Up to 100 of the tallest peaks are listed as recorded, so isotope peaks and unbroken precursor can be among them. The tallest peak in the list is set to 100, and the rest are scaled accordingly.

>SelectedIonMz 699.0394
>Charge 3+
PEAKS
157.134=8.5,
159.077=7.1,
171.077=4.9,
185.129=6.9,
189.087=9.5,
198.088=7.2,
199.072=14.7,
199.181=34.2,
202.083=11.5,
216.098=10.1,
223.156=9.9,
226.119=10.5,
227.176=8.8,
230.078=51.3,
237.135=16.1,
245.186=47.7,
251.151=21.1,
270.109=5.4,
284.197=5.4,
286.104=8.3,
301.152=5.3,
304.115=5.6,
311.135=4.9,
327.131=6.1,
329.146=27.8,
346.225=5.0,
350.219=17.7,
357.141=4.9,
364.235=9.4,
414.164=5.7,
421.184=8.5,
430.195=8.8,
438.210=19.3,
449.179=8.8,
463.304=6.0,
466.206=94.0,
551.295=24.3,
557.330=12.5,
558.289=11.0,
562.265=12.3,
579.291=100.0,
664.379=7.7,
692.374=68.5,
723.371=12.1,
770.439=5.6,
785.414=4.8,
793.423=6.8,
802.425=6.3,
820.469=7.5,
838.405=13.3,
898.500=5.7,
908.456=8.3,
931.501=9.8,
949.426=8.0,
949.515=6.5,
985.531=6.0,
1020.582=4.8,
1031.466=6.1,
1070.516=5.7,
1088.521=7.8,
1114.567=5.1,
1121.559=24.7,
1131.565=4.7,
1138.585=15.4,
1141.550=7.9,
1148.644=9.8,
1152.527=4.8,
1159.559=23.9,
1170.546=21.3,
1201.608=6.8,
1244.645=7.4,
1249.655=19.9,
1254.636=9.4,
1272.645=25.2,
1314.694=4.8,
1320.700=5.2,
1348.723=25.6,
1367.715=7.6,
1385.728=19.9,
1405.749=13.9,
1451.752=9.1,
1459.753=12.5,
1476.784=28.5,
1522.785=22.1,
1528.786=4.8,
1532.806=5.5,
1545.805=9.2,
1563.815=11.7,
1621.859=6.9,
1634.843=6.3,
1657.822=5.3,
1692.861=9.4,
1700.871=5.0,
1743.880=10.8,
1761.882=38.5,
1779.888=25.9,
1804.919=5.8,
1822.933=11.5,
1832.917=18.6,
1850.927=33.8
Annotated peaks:
245.186	y2
230.078	b2
329.146	b3
466.206	b4
579.291	b5
692.374	b6
820.469	b7
949.515	b8
1121.559	b10
1249.655	b11
1348.723	b12
1405.749	b13
1476.784	b14
1563.815	b15
1692.861	b16
1779.888	b17
1850.927	b18
227.176	y2-18
1385.728	y14-18
311.135	b3-18
449.179	b4-17
562.265	b5-17
931.501	b8-18
1459.753	b14-17
1545.805	b15-18
1761.882	b17-18
1832.917	b18-18
202.083	a2
301.152	a3
438.210	a4
551.295	a5
664.379	a6
1822.933	a18
157.134	int AL-28
159.077	int AS
185.129	int AL
198.088	int GAS-18
216.098	int GAS
223.156	int HL-28
237.135	int VH
251.151	int HL
286.104	int SES-18
304.115	int SES
350.219	int VHL
364.235	int HLI
430.195	int KEGD
463.304	int VHLI
Leading candidate: NDVHLIKEGDKVGASESALL, confident
Elemental formula: C90H151N25O32
Calculated mass: 2094.0957 Da
Precursor error: +0.3 ppm
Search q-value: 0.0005
Taxon: Caenorhabditis elegans
Observed mass: 2094.096 Da
Order not fixed by the main ion series: N1-D2, G9-D10

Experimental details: The analysed material came from Caenorhabditis elegans. Sample conditions: strain: syp-4::ha(ie29); gfp::cosa-1(meIs8); genotype: HA-tagged SYP-4, GFP-tagged COSA-1; material: meiotic nuclei from germline; time: young adult (48 hours after L1); medium: peptone-enriched nematode growth medium with E. coli OP50; treatment: bait: anti-HA antibody (SYP-4::HA); extract: anti-HA immunoprecipitation, in-gel digestion. Digestion was done with chymotrypsin.